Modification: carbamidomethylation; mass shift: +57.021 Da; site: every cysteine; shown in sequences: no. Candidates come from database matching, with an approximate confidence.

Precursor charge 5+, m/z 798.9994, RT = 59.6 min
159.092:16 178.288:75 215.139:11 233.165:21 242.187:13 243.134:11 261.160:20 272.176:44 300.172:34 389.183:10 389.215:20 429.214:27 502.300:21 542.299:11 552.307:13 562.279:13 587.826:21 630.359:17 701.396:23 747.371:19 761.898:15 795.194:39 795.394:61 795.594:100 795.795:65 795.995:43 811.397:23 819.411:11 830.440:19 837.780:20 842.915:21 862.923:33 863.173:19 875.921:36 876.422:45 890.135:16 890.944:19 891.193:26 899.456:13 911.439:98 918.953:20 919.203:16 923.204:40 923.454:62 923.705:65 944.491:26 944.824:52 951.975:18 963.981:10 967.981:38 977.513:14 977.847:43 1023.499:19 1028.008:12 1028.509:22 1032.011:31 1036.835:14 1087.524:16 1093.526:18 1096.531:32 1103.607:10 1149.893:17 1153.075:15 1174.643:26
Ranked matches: {"AIQLHPLVCAAYNADFDGDQMAVHVPLTLEAQLE(+14.02)AR": "35%"}
Measured neutral mass: 3989.961 Da
Ion assignments: y3 +E(+14.02)AR (389.215), y4 +L (502.300), y5 +Q (630.359), y6 +A (701.396), y7 +E (830.440), b10 (1103.607), b10 2+ (552.307), b11 +A (1174.643), b11 2+ (587.826), b14 2+ +YNA (761.898), b15 2+ +D (819.411), p-NH3 5+ (795.594), p-NH3 5+ iso1 (795.795), p-NH3 5+ iso2 (795.995)

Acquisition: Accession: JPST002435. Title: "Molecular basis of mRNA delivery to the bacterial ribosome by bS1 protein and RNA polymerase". The analysed material came from Escherichia coli. Protein digestion was performed with trypsin. Note that the data were acquired on Orbitrap Fusion Lumos with HCD fragmentation.